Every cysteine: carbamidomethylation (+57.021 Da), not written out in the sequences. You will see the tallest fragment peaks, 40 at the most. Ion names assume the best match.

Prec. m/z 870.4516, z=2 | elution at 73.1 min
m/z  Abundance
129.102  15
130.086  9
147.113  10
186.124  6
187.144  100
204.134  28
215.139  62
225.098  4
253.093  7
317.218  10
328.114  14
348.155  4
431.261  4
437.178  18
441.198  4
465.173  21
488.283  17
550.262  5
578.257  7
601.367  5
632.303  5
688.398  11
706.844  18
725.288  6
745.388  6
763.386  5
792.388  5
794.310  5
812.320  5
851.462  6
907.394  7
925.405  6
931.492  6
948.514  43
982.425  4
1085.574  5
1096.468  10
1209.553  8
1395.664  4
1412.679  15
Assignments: 147.113 [y1 +K] | 204.134 [y2 +G] | 317.218 [y3 +L] | 431.261 [y4 +N] | 488.283 [y5 +G] | 601.367 [y6 +I] | 688.398 [y7 +S] | 851.462 [y8 +Y] | 948.514 [y9 +P] | 1085.574 [y10 +H] | 1412.679 [y13 +PDD] | 706.844 [y13(2+)] | 763.386 [y14(2+) +L] | 215.139 [b2 +TI] | 792.388 [b7] | 129.102 [y1-H2O] | 130.086 [y1-NH3] | 186.124 [y2-H2O] | 931.492 [y9-NH3] | 1395.664 [y13-NH3] | 187.144 [a2] | 225.098 [internal-DH-CO] | 253.093 [internal-DH] | 328.114 [internal-PDD] | 348.155 [internal-PYS] | 441.198 [internal-LPDD] | 465.173 [internal-PDDH] | 632.303 [internal-PYSIGN] | 725.288 [internal-PDDHPY]
Interpretation: TILPDDHPYSIGNLGK
Confidence: very high, 99%
PTMs: none | Molecular formula: C78H122N20O25 | Mass error: -0.2 ppm | Matched intensity: 85% | Backbone bonds with an ion: 12 of 15 | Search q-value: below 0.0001 | Stretches of unproven order: T1-I2, P4-D6

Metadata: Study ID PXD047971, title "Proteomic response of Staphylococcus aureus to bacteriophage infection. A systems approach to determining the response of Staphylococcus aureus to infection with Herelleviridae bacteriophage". Sample species: Staphylococcus aureus. Recorded for this sample: strain: SA191REV (sequence type 239); material: cells; medium: LB. Cleavage enzyme: trypsin. Data acquired on Q Exactive HF.